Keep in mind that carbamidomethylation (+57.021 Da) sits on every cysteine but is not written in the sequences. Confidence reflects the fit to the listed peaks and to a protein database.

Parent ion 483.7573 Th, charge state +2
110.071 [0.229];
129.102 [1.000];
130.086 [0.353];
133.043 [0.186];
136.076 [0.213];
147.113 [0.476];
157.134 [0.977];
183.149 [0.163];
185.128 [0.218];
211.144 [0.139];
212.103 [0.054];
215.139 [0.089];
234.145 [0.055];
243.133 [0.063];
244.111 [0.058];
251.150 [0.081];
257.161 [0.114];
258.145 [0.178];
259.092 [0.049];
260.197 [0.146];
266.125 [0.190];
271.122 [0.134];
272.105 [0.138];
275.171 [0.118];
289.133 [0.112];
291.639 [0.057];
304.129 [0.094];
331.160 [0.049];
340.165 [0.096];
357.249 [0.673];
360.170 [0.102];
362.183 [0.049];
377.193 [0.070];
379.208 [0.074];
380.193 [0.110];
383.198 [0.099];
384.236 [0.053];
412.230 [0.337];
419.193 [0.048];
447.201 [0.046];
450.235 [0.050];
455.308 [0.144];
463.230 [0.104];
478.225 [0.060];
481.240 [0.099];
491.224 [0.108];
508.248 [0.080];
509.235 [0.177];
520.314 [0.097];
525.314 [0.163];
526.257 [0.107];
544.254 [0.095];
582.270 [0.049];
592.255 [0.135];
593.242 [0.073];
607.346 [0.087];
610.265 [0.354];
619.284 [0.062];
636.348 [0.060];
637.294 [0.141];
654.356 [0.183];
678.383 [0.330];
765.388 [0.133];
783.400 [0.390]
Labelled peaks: 147.113 is y1, 260.197 is y2, 357.249 is y3, 520.314 is y4, 607.346 is y5, 678.383 is y6, 289.133 is b2, 360.170 is b3, 447.201 is b4, 610.265 is b5, 129.102 is y1-H2O, 130.086 is y1-NH3, 271.122 is b2-H2O, 272.105 is b2-NH3, 592.255 is b5-H2O, 593.242 is b5-NH3, 133.043 is a1, 582.270 is a5, 419.193 is internal ASYP, 450.235 is internal KASY, 136.076 is imm Y
Peptide matches:
1. CKASYPLK - 99%
Modifications: only the fixed ones
Elemental formula: C43H71N11O12S
Calculated mass: 965.5004 Da
Error: -0.4 ppm
Order not fixed by the main ion series: C1-K2

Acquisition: Sample conditions: run type: standard. These are HCD spectra. The peptides are synthetic standards.